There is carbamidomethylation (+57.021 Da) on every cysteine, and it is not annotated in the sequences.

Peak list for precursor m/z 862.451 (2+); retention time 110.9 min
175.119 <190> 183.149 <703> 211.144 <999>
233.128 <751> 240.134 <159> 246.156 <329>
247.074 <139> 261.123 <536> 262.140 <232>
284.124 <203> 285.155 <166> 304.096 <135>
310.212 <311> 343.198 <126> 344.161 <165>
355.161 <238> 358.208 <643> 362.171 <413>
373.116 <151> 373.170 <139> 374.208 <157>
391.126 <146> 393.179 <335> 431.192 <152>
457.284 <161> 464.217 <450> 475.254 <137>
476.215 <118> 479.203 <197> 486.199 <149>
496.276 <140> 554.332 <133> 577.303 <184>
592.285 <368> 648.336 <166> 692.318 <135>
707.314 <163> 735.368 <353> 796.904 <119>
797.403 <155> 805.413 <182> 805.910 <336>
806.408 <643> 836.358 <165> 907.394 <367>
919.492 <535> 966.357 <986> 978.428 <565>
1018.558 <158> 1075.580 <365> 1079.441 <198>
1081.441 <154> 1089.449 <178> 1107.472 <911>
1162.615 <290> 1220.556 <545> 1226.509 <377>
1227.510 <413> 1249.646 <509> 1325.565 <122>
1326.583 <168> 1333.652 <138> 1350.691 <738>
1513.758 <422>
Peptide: IPYTSSGVLASALAMDK
How sure: near certain
Runners-up: none found
Intensity explained: 51% | Bond coverage: 15 of 16 | Protein's organism: Ruegeria pomeroyi
Ions assigned: b2 at 211.144, int PY-CO at 233.128, y14 at 1350.691, a2 at 183.149, y8 at 806.408, int PY at 261.123, y9 at 919.492, y13 at 1249.646, y4 at 464.217, y15 at 1513.758, int PYT at 362.171, y11 at 1075.580, y7 at 735.368, y16++ at 805.910, y3 at 393.179, y12 at 1162.615, y2 at 262.140, y5 at 577.303, b8 at 805.413, y6 at 648.336, int PYT-H2O at 344.161, y10 at 1018.558, b3 at 374.208, y16-NH3++ at 797.403, int MD at 247.074, b4 at 475.254, int LASA at 343.198, y16-H2O++ at 796.904

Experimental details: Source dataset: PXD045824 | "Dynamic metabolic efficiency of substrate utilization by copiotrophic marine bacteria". The study covers Alteromonas macleodii and Ruegeria pomeroyi DSS-3. Sample conditions: strain: DSS-3; material: cells; medium: acetate. Peptides were generated by digestion with trypsin. The measurements were made on Orbitrap Fusion.